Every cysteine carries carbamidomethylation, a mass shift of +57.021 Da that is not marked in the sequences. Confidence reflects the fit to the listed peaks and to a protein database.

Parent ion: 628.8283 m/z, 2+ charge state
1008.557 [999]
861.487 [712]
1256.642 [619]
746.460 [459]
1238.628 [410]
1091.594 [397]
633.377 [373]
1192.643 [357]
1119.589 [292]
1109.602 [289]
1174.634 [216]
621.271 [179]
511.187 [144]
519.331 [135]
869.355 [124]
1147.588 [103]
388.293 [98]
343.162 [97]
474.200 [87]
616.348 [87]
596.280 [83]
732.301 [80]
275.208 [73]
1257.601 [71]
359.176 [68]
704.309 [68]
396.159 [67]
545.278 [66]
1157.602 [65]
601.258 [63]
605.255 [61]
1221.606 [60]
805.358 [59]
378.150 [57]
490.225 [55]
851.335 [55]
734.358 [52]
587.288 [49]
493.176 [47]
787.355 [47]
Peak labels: 275.21 y2 +KK, 388.29 y3 +I, 519.33 y4 +M, 633.38 y5 +N, 746.46 y6 +I, 861.49 y7 +D, 1008.56 y8 +F, 1109.60 y9 +T, 396.16 b3 +M[Oxidation]TF, 511.19 b4 +D, 869.36 b7 +INM, 616.35 y5-NH3, 1091.59 y9-H2O, 378.15 b3-H2O, 493.18 b4-H2O, 805.36 b7-CH4SO, 1256.64 prec, 343.16 internal DIN, 359.18 internal INM, 474.20 internal DINM
Leading candidate: M[Oxidation]TFDINMIKK, 0.99
Mods: oxidation on M1 | Elemental formula: C55H93N13O16S2 | Explained intensity: 67% | Cleavages seen: 8 of 9 | Precursor neutral mass: 1255.642 Da

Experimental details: The sample analysed here came from Chryseobacterium nematophagum. Experimental condition: material: culture supernatant (secreted proteins); time: overnight culture; extract: TCA precipitation. The digest was prepared with trypsin. These spectra were measured on timsTOF HT.